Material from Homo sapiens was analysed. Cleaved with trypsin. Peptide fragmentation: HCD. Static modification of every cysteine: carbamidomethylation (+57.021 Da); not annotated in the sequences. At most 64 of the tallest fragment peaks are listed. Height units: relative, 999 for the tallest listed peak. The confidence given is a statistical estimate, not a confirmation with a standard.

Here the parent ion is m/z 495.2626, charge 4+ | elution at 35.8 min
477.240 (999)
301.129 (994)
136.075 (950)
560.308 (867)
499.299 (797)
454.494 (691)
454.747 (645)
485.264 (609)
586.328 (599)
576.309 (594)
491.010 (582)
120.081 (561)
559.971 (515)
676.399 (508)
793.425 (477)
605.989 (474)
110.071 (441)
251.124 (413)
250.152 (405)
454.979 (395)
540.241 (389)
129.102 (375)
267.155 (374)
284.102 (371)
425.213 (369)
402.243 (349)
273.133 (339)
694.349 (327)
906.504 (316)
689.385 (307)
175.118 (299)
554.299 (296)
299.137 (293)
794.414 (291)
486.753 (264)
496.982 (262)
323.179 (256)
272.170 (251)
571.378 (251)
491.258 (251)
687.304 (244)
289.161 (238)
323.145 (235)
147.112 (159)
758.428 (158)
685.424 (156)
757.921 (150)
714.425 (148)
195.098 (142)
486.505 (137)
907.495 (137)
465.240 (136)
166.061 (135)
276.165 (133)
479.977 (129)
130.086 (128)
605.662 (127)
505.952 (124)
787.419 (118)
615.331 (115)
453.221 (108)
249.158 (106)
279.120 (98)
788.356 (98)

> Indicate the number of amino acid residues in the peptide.
A total of 16 residues.

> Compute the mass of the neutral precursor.
1977.021 Da. Working: subtract the proton mass 1.00728 from the m/z, then multiply by 4.

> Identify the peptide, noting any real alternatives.
YHYYGIRVKPDSPLNR
Estimated probability: 0.99
Not ruled out: none

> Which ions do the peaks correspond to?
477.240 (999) b7^2
301.129 (994) b2
136.075 (950) Y immonium
560.308 (867) y14^3 iso1
499.299 (797) y4
454.494 (691) y15^4
454.747 (645) y8-H2O^2
485.264 (609) unknown
586.328 (599) y5
576.309 (594) unknown
491.010 (582) precursor-NH3^4
120.081 (561) unknown
559.971 (515) y14^3
676.399 (508) y12^2
793.425 (477) unknown
605.989 (474) unknown
110.071 (441) H immonium
251.124 (413) unknown
250.152 (405) y4^2
454.979 (395) unknown
540.241 (389) unknown
129.102 (375) unknown
267.155 (374) unknown
284.102 (371) unknown
425.213 (369) unknown
402.243 (349) y3
273.133 (339) a2
694.349 (327) unknown
906.504 (316) unknown
689.385 (307) unknown
175.118 (299) y1
554.299 (296) unknown
299.137 (293) unknown
794.414 (291) unknown
486.753 (264) unknown
496.982 (262) unknown
323.179 (256) unknown
272.170 (251) unknown
571.378 (251) unknown
491.258 (251) precursor-NH3^4 iso1
687.304 (244) unknown
289.161 (238) y2
323.145 (235) unknown
147.112 (159) unknown
758.428 (158) y13^2 iso1
685.424 (156) unknown
757.921 (150) y13^2
714.425 (148) unknown
195.098 (142) unknown
486.505 (137) unknown
907.495 (137) unknown
465.240 (136) unknown
166.061 (135) unknown
276.165 (133) unknown
479.977 (129) unknown
130.086 (128) unknown
605.662 (127) y15^3
505.952 (124) unknown
787.419 (118) unknown
615.331 (115) unknown
453.221 (108) unknown
249.158 (106) unknown
279.120 (98) unknown
788.356 (98) unknown